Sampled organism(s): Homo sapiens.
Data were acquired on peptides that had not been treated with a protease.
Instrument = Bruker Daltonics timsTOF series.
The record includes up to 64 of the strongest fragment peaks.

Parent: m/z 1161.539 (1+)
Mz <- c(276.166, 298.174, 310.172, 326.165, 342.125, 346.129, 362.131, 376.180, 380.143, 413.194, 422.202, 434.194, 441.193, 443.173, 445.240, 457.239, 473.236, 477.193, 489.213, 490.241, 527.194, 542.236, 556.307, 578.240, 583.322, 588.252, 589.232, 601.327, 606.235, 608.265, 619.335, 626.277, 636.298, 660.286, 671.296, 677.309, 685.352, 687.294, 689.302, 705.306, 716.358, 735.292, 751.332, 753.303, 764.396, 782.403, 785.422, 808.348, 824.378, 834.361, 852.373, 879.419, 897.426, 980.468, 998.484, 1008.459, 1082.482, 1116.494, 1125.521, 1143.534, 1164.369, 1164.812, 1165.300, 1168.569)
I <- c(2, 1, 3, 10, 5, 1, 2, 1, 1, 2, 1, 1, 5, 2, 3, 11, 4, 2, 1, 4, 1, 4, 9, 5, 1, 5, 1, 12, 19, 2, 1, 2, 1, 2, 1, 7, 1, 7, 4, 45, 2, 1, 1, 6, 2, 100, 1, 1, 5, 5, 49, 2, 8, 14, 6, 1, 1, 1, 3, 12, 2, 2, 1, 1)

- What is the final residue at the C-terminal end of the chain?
  That is tyrosine (Y).

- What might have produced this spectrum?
  YTDPEVFKY
Match confidence: 99%

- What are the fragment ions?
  [(310.172, "y2"), (457.239, "y3"), (556.307, "y4"), (685.352, "y5"), (782.403, "y6"), (897.426, "y7"), (998.484, "y8"), (380.143, "b3"), (477.193, "b4"), (606.235, "b5"), (705.306, "b6"), (852.373, "b7"), (980.468, "b8"), (764.396, "y6-H2O"), (879.419, "y7-H2O"), (687.294, "b6-H2O"), (834.361, "b7-H2O"), (578.240, "a5"), (677.309, "a6"), (824.378, "a7"), (1143.534, "precursor-H2O"), (276.166, "int FK"), (326.165, "int PEV"), (342.125, "int DPE"), (376.180, "int EVF"), (441.193, "int DPEV"), (443.173, "int TDPE"), (473.236, "int PEVF"), (601.327, "int PEVFK")]

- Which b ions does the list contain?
  b3, b4, b5, b6, b7 and b8.

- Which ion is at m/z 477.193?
  The ion b4 accounts for m/z 477.193: the first 4 residues (YTDP), charge 1+.

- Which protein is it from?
  Prostacyclin synthase (PTGIS, Q16647), residues 398 to 406.

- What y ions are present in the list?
  y2, y3, y4, y5, y6, y7 and y8.